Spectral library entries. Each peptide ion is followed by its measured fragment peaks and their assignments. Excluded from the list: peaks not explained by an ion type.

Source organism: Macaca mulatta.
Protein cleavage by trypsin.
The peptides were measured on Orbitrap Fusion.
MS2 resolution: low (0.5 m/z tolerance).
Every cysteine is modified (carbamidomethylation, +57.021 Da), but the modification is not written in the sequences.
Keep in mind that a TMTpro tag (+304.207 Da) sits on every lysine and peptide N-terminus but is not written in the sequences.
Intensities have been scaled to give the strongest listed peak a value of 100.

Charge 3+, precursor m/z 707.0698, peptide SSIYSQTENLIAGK
m/z 451.39: 18 = y1
m/z 452.36: 4 = y1 M+1
m/z 508.38: 100 = y2
m/z 561.36: 5 = y3-H2O
m/z 579.43: 84 = y3
m/z 580.40: 14 = y3 M+1
m/z 592.37: 6 = b3
m/z 657.86: 5 = b9 2+
m/z 692.47: 27 = y4
m/z 693.50: 8 = y4 M+1
m/z 714.42: 68 = b10 2+
m/z 755.46: 8 = b4
m/z 761.97: 4 = b11-H2O 2+
m/z 770.98: 90 = b11 2+
m/z 806.46: 78 = b12 2+
m/z 834.96: 12 = b13 2+
m/z 970.59: 6 = b6
Assignment confidence: 99%